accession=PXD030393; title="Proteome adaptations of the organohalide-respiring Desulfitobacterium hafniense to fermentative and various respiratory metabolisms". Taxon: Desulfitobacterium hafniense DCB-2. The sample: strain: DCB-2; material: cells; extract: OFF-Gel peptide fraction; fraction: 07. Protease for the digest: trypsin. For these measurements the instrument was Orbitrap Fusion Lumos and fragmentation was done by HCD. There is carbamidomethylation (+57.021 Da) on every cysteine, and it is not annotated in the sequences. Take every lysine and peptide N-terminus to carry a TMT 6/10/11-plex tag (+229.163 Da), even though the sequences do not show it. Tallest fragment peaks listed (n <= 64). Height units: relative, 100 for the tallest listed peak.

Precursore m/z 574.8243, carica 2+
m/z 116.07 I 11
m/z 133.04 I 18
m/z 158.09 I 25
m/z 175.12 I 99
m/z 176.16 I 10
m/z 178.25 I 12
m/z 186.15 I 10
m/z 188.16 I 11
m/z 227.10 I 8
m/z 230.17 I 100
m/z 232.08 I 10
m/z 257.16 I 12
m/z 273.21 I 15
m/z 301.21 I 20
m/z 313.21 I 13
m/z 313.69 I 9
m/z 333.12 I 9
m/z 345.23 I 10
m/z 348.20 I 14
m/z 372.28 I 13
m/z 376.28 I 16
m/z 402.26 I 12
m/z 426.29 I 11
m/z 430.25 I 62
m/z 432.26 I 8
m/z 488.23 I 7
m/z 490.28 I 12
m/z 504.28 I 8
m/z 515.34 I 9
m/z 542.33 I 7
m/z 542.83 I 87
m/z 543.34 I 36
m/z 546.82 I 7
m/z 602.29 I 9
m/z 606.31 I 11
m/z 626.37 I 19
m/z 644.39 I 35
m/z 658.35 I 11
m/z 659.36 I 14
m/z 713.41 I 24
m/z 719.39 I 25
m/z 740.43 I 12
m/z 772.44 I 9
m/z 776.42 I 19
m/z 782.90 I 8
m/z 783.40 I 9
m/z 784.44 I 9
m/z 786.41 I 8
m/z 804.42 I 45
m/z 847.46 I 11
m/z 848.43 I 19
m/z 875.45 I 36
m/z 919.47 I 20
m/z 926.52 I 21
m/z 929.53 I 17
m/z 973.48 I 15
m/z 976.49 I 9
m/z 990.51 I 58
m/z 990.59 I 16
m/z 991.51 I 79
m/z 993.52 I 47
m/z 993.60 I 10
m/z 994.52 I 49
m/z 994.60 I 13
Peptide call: AEITCAVR, high, 99%
Modified residues: only the fixed ones; Intensity explained: 47%; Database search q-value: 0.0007; Neutral mass: 1147.634 Da; Order not fixed by the main ion series: none
Peak annotations: 133.04 = imm. C(cam) | 158.09 = y1-NH3 | 175.12 = y1 | 230.17 = intact tag | 257.16 = y2-NH3 | 273.21 = a1 | 301.21 = b1 | 333.12 = int(TCA) | 345.23 = y3 | 402.26 = a2 | 430.25 = b2 | 488.23 = y4-NH3 | 515.34 = a3 | 543.34 = b3 | 606.31 = y5 | 626.37 = b4-H2O | 644.39 = b4 | 719.39 = y6 | 776.42 = a5 | 786.41 = b5-H2O | 804.42 = b5 | 847.46 = a6 | 848.43 = y7 | 875.45 = b6